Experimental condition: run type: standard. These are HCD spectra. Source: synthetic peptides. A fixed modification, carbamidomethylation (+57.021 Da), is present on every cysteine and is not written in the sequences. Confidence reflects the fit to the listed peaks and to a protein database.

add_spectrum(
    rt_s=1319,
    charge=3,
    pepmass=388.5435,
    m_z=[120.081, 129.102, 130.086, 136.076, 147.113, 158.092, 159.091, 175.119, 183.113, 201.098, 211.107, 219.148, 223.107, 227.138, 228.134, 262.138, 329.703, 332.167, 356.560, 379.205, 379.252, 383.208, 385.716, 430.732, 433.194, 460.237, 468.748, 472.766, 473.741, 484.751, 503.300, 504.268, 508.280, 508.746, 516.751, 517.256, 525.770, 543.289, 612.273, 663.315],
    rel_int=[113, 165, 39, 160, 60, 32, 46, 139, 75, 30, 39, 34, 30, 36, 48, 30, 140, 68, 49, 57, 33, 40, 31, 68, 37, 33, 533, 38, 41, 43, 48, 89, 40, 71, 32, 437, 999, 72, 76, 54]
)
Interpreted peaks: y1 +R 175.119 | y5^2 329.703 | y7^2 +YD 468.748 | y8^2 +N 525.770 | b2 +LN 228.134 | y1-NH3 158.092 | y7-NH3^2 460.237 | y8-NH3^2 517.256 | b2-NH3 211.107 | Y immonium 136.076
Match: LNYDREVVR
Confidence: 98%
Also possible: n/a
Formula: C50H82N16O16
Calculated mass: 1162.6095 Da
Error: -0.7 ppm
Bond coverage: 4 of 8